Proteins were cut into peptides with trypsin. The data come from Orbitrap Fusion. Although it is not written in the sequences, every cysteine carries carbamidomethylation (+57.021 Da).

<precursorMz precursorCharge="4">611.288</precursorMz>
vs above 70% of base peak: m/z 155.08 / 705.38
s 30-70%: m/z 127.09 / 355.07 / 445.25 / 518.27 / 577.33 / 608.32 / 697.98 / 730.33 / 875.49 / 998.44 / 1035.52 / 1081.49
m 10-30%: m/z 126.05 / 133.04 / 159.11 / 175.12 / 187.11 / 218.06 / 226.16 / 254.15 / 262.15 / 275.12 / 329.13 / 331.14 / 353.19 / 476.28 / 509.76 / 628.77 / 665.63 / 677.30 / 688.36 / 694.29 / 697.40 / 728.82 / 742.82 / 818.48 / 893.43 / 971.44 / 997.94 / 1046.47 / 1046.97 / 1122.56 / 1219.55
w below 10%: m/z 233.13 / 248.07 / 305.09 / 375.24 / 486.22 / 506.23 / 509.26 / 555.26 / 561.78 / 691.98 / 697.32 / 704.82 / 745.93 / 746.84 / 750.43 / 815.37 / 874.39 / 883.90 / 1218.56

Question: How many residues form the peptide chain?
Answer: A total of 23 residues.

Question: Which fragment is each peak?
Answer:
127.09 a(2)
155.08 b(2)
175.12 y(1)
226.16 a(3)
254.15 b(3)
275.12 internal HH
353.19 y(7) 2+
445.25 y(5)
608.32 y(6)
665.63 y(18) 3+
697.32 internal PPPMHH
697.98 y(19) 3+
730.33 y(20) 3+
746.84 y(14) 2+
815.37 y(15) 2+
883.90 y(16) 2+
893.43 y(9)
997.94 y(18) 2+
998.44 y(18) 2+ isotope
1046.47 y(19) 2+
1046.97 y(19) 2+ isotope
1081.49 y(11)
1218.56 y(12)
1219.55 y(12) isotope

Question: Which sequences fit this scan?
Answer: GPVPPPMHHHHHGMGMPYGGVGR
Posterior probability: 99%